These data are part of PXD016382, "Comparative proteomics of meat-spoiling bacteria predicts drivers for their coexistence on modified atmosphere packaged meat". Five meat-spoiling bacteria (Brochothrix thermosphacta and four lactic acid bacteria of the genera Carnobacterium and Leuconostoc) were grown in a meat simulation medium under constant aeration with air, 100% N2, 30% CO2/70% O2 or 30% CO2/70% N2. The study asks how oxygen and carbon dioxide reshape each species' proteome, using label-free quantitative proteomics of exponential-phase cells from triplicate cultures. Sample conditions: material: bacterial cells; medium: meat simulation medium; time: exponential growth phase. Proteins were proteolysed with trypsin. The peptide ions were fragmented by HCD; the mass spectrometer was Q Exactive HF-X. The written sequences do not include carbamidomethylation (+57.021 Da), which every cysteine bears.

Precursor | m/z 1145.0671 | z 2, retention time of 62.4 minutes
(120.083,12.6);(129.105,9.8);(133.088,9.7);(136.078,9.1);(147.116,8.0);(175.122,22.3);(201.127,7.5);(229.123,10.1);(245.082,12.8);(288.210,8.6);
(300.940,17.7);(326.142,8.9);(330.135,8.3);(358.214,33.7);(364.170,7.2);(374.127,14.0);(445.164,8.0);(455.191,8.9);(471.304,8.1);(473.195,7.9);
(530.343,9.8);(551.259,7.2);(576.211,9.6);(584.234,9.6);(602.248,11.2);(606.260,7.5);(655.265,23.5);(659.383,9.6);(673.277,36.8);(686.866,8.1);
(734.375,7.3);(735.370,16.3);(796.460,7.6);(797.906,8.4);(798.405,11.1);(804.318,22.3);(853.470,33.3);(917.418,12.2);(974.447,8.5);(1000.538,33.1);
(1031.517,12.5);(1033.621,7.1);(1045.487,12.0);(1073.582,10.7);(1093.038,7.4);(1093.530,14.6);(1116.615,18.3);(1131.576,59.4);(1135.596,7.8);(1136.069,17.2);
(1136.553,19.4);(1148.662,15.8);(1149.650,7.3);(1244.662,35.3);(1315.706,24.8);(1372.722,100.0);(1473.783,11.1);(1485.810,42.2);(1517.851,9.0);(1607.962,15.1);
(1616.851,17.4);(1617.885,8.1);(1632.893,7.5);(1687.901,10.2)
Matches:
1) EVDEEAMLGAIMFGHEEIIR (99%)
Mass error: +16.6 ppm
Matched intensity: 63%
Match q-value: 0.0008
Species: Brochothrix thermosphacta
Precursor neutral mass: 2288.120 Da
Stretches of unproven order: E1-V2, D3-E4, G14-H15, E17-I18
Ions assigned: 120.083 is imm F, 175.122 is y1, 201.127 is a2, 229.123 is b2, 245.082 is internal DE, 288.210 is y2, 326.142 is b3-H2O, 330.135 is internal EEA, 374.127 is internal DEE, 445.164 is internal DEEA, 473.195 is b4, 530.343 is y4, 584.234 is b5-H2O, 602.248 is b5, 655.265 is b6-H2O, 659.383 is y5, 673.277 is b6, 686.866 is y12++, 804.318 is b7, 853.470 is y7, 1000.538 is y8, 1131.576 is y9, 1136.069 is parent-H2O++, 1136.553 is parent-NH3++, 1244.662 is y10, 1315.706 is y11, 1372.722 is y12, 1485.810 is y13, 1616.851 is y14, 1687.901 is y15